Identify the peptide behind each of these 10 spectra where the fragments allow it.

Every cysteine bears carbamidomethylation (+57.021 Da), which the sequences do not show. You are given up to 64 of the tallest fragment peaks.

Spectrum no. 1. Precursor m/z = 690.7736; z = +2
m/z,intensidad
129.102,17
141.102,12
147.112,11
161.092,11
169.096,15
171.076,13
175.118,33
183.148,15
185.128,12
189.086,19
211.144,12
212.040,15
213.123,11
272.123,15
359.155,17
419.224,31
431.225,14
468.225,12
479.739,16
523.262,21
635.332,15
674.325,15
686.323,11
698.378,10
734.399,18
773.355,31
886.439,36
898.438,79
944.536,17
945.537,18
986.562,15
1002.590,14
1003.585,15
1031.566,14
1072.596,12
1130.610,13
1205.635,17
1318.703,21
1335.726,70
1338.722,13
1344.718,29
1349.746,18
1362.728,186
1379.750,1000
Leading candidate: no confident match

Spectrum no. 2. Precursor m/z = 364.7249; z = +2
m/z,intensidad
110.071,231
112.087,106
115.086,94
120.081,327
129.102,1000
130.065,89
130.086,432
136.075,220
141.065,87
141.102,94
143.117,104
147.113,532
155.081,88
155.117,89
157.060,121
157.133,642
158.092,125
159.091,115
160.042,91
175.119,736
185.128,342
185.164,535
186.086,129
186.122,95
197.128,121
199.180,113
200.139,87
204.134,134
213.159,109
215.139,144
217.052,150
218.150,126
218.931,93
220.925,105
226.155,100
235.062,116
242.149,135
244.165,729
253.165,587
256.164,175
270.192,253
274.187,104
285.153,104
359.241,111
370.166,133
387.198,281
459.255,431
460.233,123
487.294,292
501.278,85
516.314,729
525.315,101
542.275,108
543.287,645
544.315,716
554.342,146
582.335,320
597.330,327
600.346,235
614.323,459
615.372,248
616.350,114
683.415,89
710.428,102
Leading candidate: no confident match

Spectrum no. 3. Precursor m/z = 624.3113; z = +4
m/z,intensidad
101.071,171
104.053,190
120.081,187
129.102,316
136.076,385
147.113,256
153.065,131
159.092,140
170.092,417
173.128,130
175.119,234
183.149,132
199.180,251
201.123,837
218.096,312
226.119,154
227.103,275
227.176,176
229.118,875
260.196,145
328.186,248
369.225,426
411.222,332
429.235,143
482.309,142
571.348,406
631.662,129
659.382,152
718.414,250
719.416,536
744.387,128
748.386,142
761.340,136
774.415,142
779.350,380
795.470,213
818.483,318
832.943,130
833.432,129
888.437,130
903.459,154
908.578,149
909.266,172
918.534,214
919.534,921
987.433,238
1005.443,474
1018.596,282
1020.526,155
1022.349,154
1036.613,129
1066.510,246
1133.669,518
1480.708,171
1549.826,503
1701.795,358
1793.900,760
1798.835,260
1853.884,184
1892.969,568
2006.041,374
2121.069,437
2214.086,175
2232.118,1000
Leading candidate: unknown

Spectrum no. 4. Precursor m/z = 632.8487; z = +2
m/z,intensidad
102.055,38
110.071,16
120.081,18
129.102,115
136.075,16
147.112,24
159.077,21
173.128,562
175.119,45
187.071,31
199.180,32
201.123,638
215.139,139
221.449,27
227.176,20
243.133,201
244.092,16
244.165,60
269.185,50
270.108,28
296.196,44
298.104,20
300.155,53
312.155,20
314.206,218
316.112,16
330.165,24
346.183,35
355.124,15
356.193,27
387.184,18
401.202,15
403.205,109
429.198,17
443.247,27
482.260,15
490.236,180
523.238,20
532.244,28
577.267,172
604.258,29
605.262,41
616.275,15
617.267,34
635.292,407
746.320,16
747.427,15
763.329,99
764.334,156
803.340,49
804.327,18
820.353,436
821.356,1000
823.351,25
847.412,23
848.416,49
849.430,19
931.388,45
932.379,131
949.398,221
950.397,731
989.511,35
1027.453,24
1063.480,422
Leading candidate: unknown

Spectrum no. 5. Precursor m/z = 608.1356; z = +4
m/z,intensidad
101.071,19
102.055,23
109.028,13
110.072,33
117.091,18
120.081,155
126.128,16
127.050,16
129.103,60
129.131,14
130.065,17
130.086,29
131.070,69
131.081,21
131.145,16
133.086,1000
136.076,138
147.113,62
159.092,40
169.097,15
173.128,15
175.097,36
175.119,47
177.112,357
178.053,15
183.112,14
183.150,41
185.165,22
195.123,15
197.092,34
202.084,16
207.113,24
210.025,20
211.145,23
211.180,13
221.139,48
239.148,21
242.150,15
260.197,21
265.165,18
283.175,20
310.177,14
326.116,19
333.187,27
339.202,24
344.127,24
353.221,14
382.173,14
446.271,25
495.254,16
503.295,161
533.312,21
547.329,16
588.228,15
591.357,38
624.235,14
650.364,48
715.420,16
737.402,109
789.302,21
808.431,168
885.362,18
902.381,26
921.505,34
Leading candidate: unassigned

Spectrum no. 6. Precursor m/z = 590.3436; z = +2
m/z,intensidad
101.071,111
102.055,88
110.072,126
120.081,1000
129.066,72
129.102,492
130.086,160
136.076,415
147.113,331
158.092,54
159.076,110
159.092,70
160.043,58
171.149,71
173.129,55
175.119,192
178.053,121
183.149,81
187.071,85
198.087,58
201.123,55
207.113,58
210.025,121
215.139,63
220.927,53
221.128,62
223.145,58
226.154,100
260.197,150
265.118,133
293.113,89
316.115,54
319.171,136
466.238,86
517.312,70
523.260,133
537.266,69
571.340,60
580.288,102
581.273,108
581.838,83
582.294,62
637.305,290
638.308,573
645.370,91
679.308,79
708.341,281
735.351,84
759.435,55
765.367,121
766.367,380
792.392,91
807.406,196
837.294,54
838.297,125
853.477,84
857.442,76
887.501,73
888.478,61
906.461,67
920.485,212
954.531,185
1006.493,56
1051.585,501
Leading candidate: KPTMSYVILK
Confidence in the match: 0.99
Also possible: nothing close
PTMs: none | Bond coverage: 7 of 9 | Order taken from the database: M4-Y6
Marked peaks: 147.113 y1; 260.197 y2; 853.477 y7; 954.531 y8; 1051.585 y9; 226.154 b2; 708.341 b6; 807.406 b7; 920.485 b8; 129.102 y1-H2O; 130.086 y1-NH3; 679.308 internal PTMSYV; 136.076 Imm-Y

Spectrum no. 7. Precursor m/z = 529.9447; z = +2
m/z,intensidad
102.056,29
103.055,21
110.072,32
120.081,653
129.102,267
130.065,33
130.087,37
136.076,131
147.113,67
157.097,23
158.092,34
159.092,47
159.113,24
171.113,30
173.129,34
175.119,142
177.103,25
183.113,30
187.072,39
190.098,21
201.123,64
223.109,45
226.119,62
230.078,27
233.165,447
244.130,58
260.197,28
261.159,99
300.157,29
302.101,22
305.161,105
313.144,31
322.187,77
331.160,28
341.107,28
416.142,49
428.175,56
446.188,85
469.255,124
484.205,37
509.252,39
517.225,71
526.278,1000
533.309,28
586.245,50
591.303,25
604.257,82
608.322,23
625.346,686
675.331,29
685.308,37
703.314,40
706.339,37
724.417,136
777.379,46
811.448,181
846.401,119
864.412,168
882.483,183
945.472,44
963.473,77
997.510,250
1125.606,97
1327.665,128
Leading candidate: no confident match

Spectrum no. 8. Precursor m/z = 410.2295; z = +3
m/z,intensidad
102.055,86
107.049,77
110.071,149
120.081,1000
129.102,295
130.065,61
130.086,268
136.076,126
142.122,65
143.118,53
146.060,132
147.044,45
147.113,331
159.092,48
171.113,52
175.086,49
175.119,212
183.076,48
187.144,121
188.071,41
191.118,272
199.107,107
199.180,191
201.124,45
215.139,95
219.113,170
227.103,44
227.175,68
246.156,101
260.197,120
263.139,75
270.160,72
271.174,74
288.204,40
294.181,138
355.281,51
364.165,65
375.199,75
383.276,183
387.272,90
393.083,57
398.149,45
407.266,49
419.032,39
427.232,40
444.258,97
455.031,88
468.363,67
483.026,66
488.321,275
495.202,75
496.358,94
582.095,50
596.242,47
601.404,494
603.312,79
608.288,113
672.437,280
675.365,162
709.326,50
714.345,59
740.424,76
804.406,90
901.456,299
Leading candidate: ILTPEHMIFK
Confidence in the match: 0.98
Also possible: nothing close
PTMs: none | Bond coverage: 7 of 9 | Source protein: SH3 domain-containing protein 21 (Sh3d21, Q7TSG5) | Position in protein: 324-333 | Order taken from the database: H6-M7
Marked peaks: 147.113 y1; 294.181 y2; 407.266 y3; 675.365 y5; 804.406 y6; 901.456 y7; 227.175 b2; 129.102 y1-H2O; 130.086 y1-NH3; 199.180 a2; 398.149 internal EHM; 495.202 internal PEHM; 608.288 internal PEHMI; 102.055 Imm-E; 110.071 Imm-H; 120.081 Imm-F

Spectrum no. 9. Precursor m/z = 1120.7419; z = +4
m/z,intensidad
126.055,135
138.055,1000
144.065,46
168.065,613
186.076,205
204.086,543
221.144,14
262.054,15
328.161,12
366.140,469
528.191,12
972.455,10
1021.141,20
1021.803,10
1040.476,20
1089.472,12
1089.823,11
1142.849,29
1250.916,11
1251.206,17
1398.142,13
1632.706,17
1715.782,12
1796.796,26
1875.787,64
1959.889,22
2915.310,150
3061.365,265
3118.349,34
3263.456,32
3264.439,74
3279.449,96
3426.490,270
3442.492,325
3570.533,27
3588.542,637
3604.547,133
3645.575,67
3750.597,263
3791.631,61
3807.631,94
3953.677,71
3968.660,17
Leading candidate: not identified

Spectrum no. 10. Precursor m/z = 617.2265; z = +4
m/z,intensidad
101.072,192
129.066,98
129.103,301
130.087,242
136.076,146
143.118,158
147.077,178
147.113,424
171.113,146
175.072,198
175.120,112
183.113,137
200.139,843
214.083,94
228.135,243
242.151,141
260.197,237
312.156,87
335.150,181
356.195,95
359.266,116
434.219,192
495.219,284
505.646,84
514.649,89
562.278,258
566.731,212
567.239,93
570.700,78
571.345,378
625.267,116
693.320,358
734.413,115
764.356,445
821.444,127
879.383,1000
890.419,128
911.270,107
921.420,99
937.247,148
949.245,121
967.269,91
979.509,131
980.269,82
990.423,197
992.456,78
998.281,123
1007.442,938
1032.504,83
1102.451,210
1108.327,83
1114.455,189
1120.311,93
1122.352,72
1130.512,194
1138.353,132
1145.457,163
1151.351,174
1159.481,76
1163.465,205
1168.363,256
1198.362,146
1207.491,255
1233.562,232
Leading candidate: unknown

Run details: Species: Mus musculus. Digestion of the proteins employed trypsin. Multiply charged fragments may be listed at their singly charged m/z, since the data were charge-deconvoluted.